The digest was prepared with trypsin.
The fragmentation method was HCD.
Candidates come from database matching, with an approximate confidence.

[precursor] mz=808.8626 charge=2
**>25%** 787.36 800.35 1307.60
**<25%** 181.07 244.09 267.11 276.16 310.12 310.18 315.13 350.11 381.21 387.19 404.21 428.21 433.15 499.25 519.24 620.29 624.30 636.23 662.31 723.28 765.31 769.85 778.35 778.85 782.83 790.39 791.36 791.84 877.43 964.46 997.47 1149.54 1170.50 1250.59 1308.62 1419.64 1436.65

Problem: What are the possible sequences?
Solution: (carb)-HEGTGQSSGITDQEK - 99%

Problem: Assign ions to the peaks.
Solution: 181.07 is b1 | 244.09 is int DQ | 276.16 is y2 | 310.12 is b2 | 387.19 is y3-NH3 | 404.21 is y3 | 519.24 is y4 | 620.29 is y5 | 636.23 is b6-NH3 | 723.28 is b7-NH3 | 790.39 is y7 | 800.35 is precursor-NH3++ | 877.43 is y8 | 964.46 is y9 | 1149.54 is y11 | 1250.59 is y12 | 1307.60 is y13 | 1436.65 is y14

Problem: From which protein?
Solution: CCR4-NOT transcription complex subunit 10 (CNOT10, Q9H9A5), residues 14 to 28.

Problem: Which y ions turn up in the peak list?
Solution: y2, y3, y4, y5, y7, y8, y9, y11, y12, y13 and y14.

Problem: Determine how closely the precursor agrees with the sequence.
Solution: +2.0 ppm, based on a calculated m/z of 808.8610.